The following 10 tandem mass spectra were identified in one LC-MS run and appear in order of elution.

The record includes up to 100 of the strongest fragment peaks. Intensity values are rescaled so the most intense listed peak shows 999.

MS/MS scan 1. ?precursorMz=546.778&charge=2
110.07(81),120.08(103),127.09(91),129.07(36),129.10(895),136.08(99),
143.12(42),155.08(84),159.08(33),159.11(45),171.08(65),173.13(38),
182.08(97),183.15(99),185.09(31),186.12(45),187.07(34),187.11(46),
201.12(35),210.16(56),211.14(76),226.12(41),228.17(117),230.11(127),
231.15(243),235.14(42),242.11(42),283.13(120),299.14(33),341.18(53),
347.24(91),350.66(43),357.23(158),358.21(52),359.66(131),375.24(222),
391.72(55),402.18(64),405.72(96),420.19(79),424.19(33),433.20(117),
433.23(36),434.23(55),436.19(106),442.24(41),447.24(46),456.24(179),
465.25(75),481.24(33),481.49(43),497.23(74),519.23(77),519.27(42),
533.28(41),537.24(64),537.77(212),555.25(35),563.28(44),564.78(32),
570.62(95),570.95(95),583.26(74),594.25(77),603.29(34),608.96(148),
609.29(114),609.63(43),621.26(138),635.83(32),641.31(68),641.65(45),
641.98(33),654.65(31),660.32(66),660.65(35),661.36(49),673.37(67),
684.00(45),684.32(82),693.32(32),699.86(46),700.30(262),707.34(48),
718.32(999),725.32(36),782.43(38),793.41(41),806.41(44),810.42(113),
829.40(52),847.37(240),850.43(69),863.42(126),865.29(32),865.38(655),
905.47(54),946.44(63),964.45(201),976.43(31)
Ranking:
  KVFPGGSHTY (confidence 0.99)
PTMs: none; Precursor neutral mass: 1091.541 Da; Order taken from the database: G5-S7
Annotated peaks: 182.08 -> y1, 283.13 -> y2, 420.19 -> y3, 621.26 -> y6, 718.32 -> y7, 359.66 -> y7(2+), 865.38 -> y8, 433.20 -> y8(2+), 964.45 -> y9, 228.17 -> b2, 375.24 -> b3, 673.37 -> b7, 810.42 -> b8, 405.72 -> b8(2+), 456.24 -> b9(2+), 402.18 -> y3-H2O, 700.30 -> y7-H2O, 350.66 -> y7-H2O(2+), 847.37 -> y8-H2O, 424.19 -> y8-H2O(2+), 946.44 -> y9-H2O, 210.16 -> b2-H2O, 211.14 -> b2-NH3, 357.23 -> b3-H2O, 358.21 -> b3-NH3, 447.24 -> b9-H2O(2+), 347.24 -> a3, 782.43 -> a8, 537.77 -> parent-H2O(2+), 127.09 -> internal-PG-CO, 155.08 -> internal-PG, 299.14 -> internal-PGGS, 436.19 -> internal-PGGSH, 537.24 -> internal-PGGSHT, 110.07 -> imm. H, 120.08 -> imm. F, 136.08 -> imm. Y

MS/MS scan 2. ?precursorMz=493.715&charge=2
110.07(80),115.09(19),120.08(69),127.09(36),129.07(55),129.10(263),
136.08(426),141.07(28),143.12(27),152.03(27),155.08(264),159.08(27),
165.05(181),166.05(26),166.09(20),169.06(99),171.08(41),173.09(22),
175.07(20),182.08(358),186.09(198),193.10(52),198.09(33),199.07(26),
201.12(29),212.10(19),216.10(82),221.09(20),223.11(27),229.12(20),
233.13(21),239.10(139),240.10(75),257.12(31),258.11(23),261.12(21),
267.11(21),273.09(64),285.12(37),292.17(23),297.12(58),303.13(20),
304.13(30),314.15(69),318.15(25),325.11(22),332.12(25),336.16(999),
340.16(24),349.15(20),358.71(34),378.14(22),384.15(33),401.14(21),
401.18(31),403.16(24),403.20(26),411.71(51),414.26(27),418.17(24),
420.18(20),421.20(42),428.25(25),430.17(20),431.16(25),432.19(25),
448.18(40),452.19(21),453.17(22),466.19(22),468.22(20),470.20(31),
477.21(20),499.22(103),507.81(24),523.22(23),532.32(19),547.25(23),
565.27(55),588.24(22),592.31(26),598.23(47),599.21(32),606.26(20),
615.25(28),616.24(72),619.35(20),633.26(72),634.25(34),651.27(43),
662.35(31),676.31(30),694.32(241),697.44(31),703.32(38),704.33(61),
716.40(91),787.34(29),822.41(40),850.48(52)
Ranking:
  GQQSSYPGY (confidence 0.99)
PTMs: none; Precursor neutral mass: 985.415 Da; Order taken from the database: G1-Q2
Annotated peaks: 182.08 -> y1, 239.10 -> y2, 336.16 -> y3, 499.22 -> y4, 186.09 -> b2, 314.15 -> b3, 401.18 -> b4, 651.27 -> b6, 221.09 -> y2-H2O, 318.15 -> y3-H2O, 169.06 -> b2-NH3, 297.12 -> b3-NH3, 384.15 -> b4-NH3, 470.20 -> b5-H2O, 633.26 -> b6-H2O, 634.25 -> b6-NH3, 787.34 -> b8-H2O, 127.09 -> internal-PG-CO, 155.08 -> internal-PG, 175.07 -> internal-SS, 198.09 -> internal-QS-H2O, 216.10 -> internal-QS, 233.13 -> internal-YP-CO, 257.12 -> internal-QQ, 261.12 -> internal-YP, 285.12 -> internal-QSS-H2O, 303.13 -> internal-QSS, 466.19 -> internal-QSSY, 136.08 -> imm. Y

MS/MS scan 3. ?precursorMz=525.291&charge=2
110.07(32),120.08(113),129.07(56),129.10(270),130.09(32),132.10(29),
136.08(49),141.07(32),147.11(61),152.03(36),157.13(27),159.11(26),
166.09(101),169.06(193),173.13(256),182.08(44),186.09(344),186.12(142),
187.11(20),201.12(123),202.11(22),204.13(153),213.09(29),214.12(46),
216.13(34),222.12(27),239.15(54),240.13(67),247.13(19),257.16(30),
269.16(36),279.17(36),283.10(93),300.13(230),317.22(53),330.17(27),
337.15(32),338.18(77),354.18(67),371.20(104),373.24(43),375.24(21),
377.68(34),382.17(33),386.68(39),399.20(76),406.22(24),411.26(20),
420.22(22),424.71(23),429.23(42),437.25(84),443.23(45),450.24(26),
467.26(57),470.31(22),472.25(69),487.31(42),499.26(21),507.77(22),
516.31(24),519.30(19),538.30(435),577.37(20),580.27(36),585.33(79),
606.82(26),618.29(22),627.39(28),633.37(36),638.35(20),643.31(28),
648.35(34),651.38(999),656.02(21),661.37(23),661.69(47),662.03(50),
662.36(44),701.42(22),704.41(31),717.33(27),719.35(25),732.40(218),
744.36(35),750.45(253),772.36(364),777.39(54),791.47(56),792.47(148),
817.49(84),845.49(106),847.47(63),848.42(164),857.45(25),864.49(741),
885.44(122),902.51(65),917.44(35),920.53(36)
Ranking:
  GQNVLTVRY (confidence 0.99)
PTMs: none; Precursor neutral mass: 1048.567 Da; Order taken from the database: G1-Q2
Annotated peaks: 182.08 -> y1, 338.18 -> y2, 437.25 -> y3, 538.30 -> y4, 651.38 -> y5, 750.45 -> y6, 864.49 -> y7, 186.09 -> b2, 300.13 -> b3, 399.20 -> b4, 420.22 -> y3-NH3, 633.37 -> y5-H2O, 847.47 -> y7-NH3, 169.06 -> b2-NH3, 283.10 -> b3-NH3, 382.17 -> b4-NH3, 371.20 -> a4, 173.13 -> internal-TV-CO, 186.12 -> internal-NV-CO, 201.12 -> internal-TV, 214.12 -> internal-NV, 470.31 -> internal-LTVR, 136.08 -> imm. Y

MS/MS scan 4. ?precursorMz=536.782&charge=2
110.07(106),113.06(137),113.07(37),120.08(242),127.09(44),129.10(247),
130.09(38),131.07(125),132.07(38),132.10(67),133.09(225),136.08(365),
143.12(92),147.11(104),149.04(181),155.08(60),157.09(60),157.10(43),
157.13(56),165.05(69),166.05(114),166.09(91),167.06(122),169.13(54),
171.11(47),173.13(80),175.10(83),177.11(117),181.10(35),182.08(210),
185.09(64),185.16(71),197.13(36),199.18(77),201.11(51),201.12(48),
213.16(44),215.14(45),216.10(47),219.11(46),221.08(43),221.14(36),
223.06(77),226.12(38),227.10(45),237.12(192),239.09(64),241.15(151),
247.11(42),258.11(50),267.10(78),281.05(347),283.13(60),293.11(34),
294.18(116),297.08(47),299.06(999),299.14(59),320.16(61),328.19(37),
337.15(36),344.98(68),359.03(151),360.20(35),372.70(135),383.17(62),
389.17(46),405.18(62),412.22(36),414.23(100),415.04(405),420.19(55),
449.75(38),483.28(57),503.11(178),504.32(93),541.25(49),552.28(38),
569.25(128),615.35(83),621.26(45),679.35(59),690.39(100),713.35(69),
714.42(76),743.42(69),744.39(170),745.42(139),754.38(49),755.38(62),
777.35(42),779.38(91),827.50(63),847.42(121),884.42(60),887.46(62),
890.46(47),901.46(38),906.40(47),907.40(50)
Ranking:
  SSAHWPIFK (confidence 0.90)
PTMs: none; Precursor neutral mass: 1071.549 Da; Order taken from the database: P6-I7
Annotated peaks: 147.11 -> y1, 294.18 -> y2, 504.32 -> y4, 690.39 -> y5, 414.23 -> y6(2+), 449.75 -> y7(2+), 383.17 -> b4, 569.25 -> b5, 779.38 -> b7, 129.10 -> y1-H2O, 130.09 -> y1-NH3, 541.25 -> a5, 110.07 -> imm. H, 120.08 -> imm. F

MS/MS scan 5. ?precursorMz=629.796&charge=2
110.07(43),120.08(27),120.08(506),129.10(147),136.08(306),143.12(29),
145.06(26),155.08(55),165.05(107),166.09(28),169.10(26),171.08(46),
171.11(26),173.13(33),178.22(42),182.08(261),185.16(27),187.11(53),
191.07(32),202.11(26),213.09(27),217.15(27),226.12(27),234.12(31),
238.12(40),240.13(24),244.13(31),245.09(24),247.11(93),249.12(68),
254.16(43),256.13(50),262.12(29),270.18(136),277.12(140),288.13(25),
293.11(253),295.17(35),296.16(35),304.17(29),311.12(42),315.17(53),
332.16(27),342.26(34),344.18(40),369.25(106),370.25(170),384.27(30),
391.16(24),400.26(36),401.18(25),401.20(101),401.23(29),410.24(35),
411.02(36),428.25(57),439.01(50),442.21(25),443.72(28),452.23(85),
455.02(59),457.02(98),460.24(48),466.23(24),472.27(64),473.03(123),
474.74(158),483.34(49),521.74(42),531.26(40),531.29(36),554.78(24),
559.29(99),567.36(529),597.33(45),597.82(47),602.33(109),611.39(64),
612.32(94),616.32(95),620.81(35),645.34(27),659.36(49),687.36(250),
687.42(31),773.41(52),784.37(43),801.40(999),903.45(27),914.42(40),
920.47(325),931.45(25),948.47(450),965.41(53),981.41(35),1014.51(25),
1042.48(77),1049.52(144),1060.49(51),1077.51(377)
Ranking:
  RPFASGANFEY (confidence 0.99)
PTMs: none; Precursor neutral mass: 1257.577 Da; Order taken from the database: R1-P2
Annotated peaks: 182.08 -> y1, 311.12 -> y2, 254.16 -> b2, 401.23 -> b3, 472.27 -> b4, 559.29 -> b5, 616.32 -> b6, 687.36 -> b7, 344.18 -> b7(2+), 801.40 -> b8, 401.20 -> b8(2+), 948.47 -> b9, 474.74 -> b9(2+), 1077.51 -> b10, 293.11 -> y2-H2O, 784.37 -> b8-NH3, 931.45 -> b9-NH3, 1060.49 -> b10-NH3, 659.36 -> a7, 773.41 -> a8, 920.47 -> a9, 1049.52 -> a10, 145.06 -> internal-SG, 234.12 -> internal-NF-CO, 249.12 -> internal-FE-CO, 262.12 -> internal-NF, 277.12 -> internal-FE, 391.16 -> internal-NFE, 531.26 -> internal-PFASGA, 120.08 -> imm. F, 136.08 -> imm. Y

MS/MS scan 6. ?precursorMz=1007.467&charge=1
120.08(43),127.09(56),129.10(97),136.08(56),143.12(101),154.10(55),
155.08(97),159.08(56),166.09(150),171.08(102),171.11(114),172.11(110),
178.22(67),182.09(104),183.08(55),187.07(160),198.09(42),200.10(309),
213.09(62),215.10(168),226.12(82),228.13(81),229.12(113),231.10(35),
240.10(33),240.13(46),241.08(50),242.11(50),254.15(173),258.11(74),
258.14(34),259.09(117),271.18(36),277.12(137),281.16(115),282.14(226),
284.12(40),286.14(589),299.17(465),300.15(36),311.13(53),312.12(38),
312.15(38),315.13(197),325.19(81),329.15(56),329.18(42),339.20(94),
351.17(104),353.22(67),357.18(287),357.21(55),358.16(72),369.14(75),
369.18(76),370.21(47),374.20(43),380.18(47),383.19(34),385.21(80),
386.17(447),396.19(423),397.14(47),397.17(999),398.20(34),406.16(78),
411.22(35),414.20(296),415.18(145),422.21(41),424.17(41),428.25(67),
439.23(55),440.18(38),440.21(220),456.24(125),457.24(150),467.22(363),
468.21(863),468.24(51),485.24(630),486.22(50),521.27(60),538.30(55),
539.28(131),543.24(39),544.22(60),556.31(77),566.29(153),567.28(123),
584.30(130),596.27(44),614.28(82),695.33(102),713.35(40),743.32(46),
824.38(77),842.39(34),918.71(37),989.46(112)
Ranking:
  QAVDAVEEF (confidence 0.99)
PTMs: none; Precursor neutral mass: 1006.460 Da; Order taken from the database: Q1-A2
Annotated peaks: 166.09 -> y1, 424.17 -> y3, 200.10 -> b2, 299.17 -> b3, 414.20 -> b4, 485.24 -> b5, 584.30 -> b6, 713.35 -> b7, 842.39 -> b8, 277.12 -> y2-H2O, 406.16 -> y3-H2O, 396.19 -> b4-H2O, 397.17 -> b4-NH3, 467.22 -> b5-H2O, 468.21 -> b5-NH3, 566.29 -> b6-H2O, 567.28 -> b6-NH3, 695.33 -> b7-H2O, 824.38 -> b8-H2O, 172.11 -> a2, 271.18 -> a3, 457.24 -> a5, 556.31 -> a6, 989.46 -> parent-H2O, 143.12 -> internal-AV-CO, 159.08 -> internal-DA-CO, 171.11 -> internal-AV, 187.07 -> internal-DA, 215.10 -> internal-VD, 229.12 -> internal-VE, 231.10 -> internal-EE-CO, 241.08 -> internal-EE-H2O, 259.09 -> internal-EE, 282.14 -> internal-AVE-H2O, 286.14 -> internal-AVD, 300.15 -> internal-AVE, 357.18 -> internal-AVDA, 358.16 -> internal-VEE, 385.21 -> internal-VDAV, 415.18 -> internal-DAVE, 120.08 -> imm. F

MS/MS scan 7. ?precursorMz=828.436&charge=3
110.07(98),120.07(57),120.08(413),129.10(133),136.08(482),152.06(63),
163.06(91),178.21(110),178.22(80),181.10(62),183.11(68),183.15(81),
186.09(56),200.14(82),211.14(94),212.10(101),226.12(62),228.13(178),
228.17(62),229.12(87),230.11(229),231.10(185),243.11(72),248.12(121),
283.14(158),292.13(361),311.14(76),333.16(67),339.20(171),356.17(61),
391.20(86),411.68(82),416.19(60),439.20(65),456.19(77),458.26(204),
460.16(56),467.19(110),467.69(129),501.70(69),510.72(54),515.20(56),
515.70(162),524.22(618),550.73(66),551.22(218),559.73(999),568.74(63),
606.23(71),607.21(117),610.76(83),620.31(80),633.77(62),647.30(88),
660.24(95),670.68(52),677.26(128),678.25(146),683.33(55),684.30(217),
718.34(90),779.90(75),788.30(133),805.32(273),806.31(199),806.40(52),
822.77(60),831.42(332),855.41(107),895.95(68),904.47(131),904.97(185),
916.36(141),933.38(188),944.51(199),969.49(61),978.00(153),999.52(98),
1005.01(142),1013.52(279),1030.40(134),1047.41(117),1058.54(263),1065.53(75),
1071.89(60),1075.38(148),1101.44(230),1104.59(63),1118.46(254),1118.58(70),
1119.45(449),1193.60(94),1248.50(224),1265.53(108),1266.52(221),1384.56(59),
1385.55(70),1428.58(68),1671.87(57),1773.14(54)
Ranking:
  KSSQSEALLNITNNGIHFAPLQT (confidence 0.90)
PTMs: none; Precursor neutral mass: 2482.286 Da; Order taken from the database: K1-E6, I11-H17, P20-L21
Annotated peaks: 120.07 -> y1, 248.12 -> y2, 458.26 -> y4, 647.30 -> b6, 718.34 -> b7, 831.42 -> b8, 944.51 -> b9, 1058.54 -> b10, 904.47 -> b17(2+), 978.00 -> b18(2+), 1013.52 -> b19(2+), 1118.58 -> b21(2+), 230.11 -> y2-H2O, 231.10 -> y2-NH3, 1193.60 -> y11-H2O, 895.95 -> b17-NH3(2+), 969.49 -> b18-NH3(2+), 1005.01 -> b19-NH3(2+), 339.20 -> internal-PLQ, 356.17 -> internal-HFA, 110.07 -> imm. H, 120.08 -> imm. F, 904.97 -> b17(2+) iso1

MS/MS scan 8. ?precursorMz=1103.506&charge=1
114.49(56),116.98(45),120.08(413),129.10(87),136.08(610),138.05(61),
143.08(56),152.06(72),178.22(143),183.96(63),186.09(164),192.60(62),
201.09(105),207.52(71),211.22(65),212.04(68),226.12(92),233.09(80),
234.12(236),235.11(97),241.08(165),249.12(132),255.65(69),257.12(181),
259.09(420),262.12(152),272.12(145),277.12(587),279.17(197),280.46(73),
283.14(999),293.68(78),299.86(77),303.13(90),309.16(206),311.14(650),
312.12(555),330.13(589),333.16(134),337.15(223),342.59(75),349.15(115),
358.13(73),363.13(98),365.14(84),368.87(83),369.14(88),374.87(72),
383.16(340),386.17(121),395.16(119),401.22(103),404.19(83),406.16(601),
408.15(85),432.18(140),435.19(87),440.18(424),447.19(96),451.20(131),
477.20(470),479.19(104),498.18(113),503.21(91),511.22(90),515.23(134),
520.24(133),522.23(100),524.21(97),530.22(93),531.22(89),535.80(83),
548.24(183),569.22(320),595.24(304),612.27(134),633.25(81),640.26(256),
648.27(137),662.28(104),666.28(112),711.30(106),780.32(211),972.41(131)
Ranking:
  YFEEAANFL (confidence 0.99)
PTMs: none; Precursor neutral mass: 1102.499 Da; Order taken from the database: Y1-F2
Annotated peaks: 279.17 -> y2, 311.14 -> b2, 440.18 -> b3, 569.22 -> b4, 640.26 -> b5, 711.30 -> b6, 972.41 -> b8, 283.14 -> a2, 612.27 -> a5, 257.12 -> internal-AAN, 272.12 -> internal-EAA, 312.12 -> internal-EEA-H2O, 330.13 -> internal-EEA, 333.16 -> internal-ANF, 386.17 -> internal-EAAN, 404.19 -> internal-AANF, 406.16 -> internal-FEE, 477.20 -> internal-FEEA, 120.08 -> imm. F, 136.08 -> imm. Y

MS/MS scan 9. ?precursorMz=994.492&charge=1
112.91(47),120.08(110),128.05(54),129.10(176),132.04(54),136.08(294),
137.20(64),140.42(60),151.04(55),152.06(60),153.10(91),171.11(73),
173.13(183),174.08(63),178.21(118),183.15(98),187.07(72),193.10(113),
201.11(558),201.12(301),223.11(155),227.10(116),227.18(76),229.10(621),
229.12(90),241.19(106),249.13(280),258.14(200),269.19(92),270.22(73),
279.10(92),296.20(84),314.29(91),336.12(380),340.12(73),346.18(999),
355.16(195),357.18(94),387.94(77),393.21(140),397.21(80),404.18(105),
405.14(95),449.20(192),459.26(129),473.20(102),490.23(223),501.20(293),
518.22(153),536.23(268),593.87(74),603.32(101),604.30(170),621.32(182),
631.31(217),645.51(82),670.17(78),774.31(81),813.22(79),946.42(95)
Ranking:
  SLGYDLPMV (confidence 0.99)
PTMs: none; Precursor neutral mass: 993.485 Da; Order taken from the database: S1-L2, Y4-D5, M8-V9
Annotated peaks: 249.13 -> y2, 346.18 -> y3, 459.26 -> y4, 201.12 -> b2, 258.14 -> b3, 536.23 -> b5, 518.22 -> b5-H2O, 631.31 -> b6-H2O, 173.13 -> a2, 336.12 -> internal-GYD, 449.20 -> internal-LGYD, 136.08 -> imm. Y

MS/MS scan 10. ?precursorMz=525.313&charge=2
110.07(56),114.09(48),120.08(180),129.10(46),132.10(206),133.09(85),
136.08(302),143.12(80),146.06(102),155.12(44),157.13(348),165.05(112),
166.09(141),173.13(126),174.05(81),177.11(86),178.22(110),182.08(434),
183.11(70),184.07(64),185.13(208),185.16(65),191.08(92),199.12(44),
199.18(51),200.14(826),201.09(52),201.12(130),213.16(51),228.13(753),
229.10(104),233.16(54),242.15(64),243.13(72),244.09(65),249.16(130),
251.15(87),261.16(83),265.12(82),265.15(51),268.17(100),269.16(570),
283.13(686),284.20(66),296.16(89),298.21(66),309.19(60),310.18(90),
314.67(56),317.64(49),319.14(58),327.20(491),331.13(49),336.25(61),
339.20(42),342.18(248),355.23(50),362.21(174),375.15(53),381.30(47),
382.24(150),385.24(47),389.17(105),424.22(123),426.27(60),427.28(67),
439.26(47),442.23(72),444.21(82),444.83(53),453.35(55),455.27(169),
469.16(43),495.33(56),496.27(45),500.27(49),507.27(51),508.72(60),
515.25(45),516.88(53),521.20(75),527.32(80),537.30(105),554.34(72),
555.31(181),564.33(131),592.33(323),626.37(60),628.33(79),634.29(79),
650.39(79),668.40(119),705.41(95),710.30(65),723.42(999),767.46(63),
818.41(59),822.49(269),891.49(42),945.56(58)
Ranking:
  NLVPMIIHL (confidence 0.99)
PTMs: none; Precursor neutral mass: 1048.611 Da; Order taken from the database: N1-L2
Annotated peaks: 132.10 -> y1, 269.16 -> y2, 382.24 -> y3, 495.33 -> y4, 626.37 -> y5, 723.42 -> y6, 362.21 -> y6(2+), 822.49 -> y7, 228.13 -> b2, 327.20 -> b3, 114.09 -> y1-H2O, 251.15 -> y2-H2O, 309.19 -> b3-H2O, 310.18 -> b3-NH3, 200.14 -> a2, 342.18 -> internal-PMI, 455.27 -> internal-PMII, 592.33 -> internal-PMIIH, 110.07 -> imm. H

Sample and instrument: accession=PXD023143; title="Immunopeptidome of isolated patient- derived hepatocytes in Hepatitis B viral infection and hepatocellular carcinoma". The sample derives from Homo sapiens. The sample: extract: HLA-I bound peptides (immunoprecipitation). Take into account that no protease digestion was applied to these peptides. The instrument was Orbitrap Fusion Lumos, and the fragmentation method was HCD.